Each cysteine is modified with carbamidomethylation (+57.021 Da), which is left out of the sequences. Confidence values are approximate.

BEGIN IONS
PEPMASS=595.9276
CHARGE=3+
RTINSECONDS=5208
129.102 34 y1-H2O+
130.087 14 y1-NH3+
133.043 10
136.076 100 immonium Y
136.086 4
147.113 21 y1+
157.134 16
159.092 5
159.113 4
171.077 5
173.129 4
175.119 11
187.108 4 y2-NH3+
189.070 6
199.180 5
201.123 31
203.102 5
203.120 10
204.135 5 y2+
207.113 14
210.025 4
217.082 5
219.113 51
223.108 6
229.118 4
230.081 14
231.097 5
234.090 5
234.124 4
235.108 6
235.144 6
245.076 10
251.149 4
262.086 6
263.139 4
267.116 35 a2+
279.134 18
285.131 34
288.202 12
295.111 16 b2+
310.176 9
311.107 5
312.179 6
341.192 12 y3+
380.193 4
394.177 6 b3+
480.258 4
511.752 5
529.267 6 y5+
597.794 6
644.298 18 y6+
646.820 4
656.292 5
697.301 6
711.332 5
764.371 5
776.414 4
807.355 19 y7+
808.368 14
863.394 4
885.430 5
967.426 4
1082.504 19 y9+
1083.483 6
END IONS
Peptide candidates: {"YMVYM[Oxidation]FQYDSTHGK": "confident"}
Chemical formula: C81H112N18O24S2
Calculated mass: 1784.7538 Da
Precursor mass error: +4.0 ppm
Intensity explained: 42%
Bonds covered: 9 of 13
Stretches of unproven order: Y1-M2, Y4-M5, F6-Q7, S10-T11

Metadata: The sample under study is from Homo sapiens. Sample conditions: strain: LoVo. Fragmentation used: HCD.